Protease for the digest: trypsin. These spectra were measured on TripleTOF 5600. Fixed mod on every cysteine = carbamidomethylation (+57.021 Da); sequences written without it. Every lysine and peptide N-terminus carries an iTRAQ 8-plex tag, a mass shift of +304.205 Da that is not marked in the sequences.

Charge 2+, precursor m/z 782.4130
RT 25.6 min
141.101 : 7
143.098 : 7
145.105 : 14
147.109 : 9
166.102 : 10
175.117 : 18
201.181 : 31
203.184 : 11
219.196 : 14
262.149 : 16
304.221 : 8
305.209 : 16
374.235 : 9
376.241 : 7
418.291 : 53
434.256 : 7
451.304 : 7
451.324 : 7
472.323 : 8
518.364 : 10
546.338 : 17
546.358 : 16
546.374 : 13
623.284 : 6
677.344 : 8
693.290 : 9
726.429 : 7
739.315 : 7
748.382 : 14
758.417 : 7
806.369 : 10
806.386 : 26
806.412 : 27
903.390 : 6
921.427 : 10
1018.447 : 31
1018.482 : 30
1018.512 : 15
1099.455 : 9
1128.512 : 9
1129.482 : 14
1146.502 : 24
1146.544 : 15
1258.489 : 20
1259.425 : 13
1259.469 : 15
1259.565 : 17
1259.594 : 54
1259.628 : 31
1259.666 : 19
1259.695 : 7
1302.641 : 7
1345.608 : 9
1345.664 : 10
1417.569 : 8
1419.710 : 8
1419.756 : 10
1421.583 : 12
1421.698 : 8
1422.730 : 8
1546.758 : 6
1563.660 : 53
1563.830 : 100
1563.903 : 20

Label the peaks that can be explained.
y1 (175.117), y2 (262.149), cleaved tag (305.209), b1 (418.291), a2 (518.364), b2 (546.358), y6 (693.290), b4 (758.417), y7 (806.386), y8-H2O (903.390), y8 (921.427), y9 (1018.447), y10-H2O (1128.512), y10-NH3 (1129.482), y10 (1146.502), b9 (1302.641)

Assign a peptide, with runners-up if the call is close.
LQPDLGNMESR
Estimated confidence: confident
Next best: nothing close

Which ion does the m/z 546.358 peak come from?
m/z 546.358, ion b2, the first 2 residues (LQ), charge 1+.

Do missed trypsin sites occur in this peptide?
It has none.

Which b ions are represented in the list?
b1, b2, b4 and b9.